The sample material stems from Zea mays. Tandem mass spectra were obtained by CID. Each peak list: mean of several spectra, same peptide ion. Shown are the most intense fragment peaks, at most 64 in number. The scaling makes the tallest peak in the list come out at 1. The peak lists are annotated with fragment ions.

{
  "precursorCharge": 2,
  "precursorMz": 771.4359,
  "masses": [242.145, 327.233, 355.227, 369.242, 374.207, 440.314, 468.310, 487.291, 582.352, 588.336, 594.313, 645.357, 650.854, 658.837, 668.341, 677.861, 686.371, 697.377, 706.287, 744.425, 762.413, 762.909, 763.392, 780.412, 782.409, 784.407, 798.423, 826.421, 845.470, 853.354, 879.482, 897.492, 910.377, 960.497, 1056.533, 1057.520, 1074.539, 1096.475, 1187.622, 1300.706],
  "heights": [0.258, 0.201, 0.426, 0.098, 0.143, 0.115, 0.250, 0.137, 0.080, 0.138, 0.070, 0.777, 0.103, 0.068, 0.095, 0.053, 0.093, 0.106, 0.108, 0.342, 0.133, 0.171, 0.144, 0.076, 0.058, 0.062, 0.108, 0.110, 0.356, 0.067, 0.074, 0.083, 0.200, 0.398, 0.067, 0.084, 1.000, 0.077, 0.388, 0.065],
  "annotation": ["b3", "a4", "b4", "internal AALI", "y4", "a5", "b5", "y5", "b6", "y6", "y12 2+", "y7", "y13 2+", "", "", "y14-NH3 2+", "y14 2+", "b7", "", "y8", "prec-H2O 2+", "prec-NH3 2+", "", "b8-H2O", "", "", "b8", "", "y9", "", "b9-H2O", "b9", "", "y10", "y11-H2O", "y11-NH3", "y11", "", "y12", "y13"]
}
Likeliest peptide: VAALINDTVGTLAAGR 0.99
Modifications: none; Molecular formula: C66H116N20O22; Theoretical neutral mass: 1540.8573 Da; Share of listed intensity explained: 87%; Residues whose order the peaks leave open: V1-A2, A13-R16